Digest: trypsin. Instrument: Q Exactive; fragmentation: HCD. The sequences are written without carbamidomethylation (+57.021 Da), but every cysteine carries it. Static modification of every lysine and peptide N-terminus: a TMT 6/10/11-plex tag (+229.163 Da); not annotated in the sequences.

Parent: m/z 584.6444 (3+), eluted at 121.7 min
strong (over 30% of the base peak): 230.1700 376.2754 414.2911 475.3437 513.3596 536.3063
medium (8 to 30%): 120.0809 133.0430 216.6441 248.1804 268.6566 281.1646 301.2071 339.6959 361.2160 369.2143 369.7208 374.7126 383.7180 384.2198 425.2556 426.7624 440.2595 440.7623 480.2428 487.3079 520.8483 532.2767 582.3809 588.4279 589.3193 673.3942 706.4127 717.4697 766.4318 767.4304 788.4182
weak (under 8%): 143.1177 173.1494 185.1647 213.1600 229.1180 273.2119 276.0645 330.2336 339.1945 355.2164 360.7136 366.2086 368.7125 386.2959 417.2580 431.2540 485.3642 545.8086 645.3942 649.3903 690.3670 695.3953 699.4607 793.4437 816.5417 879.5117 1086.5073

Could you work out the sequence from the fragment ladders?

With a charge of 3+, the precursor at m/z 584.6444 amounts to 1750.911 Da as a neutral molecule.

y ladder (C-terminus first), start = water + proton (19.018):
y1 376.2754: +357.2576 = K(+229.16)
y2 536.3063: +160.0309 = C(+57.02)
y3 649.3903: +113.0840 = L/I
y4 706.4127: +57.0224 = G
y5 793.4437: +87.0310 = S
MH+ exceeds the last y ion by 958.47, corresponding to an open gap

Take a proton (1.007) as the start and read the b series from the N-terminus:
b1 301.2071: +300.1998 = A with the terminal +229.16
b2 414.2911: +113.0840 = L/I
b3 513.3596: +99.0685 = V
b4 673.3942: +160.0346 = C(+57.02)
b5 788.4182: +115.0240 = D

Across the two ladders, b 788.4182 to the complement of y 793.4437: 171.06 = a gap, perhaps G + N

Sequence with mass gaps: ALVCD[171.06]SGLCK. Each L may be isoleucine.

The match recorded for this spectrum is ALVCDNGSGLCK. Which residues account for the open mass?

The gap of 171.06 is NG, calculated 171.064.
Its calculated mass is 1750.911 Da, and the precursor gives 1750.911.

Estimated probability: 99%
Assignments: 376.2754 = y1 | 536.3063 = y2 | 268.6566 = y2²⁺ | 649.3903 = y3 | 706.4127 = y4 | 793.4437 = y5 | 301.2071 = b1 | 414.2911 = b2 | 513.3596 = b3 | 673.3942 = b4 | 788.4182 = b5 | 1086.5073 = b9-NH3 | 273.2119 = a1 | 386.2959 = a2 | 485.3642 = a3 | 645.3942 = a4 | 185.1647 = internal LV-CO | 213.1600 = internal LV | 276.0645 = internal CD | 133.0430 = immonium C(cam) | 230.1700 = cleaved tag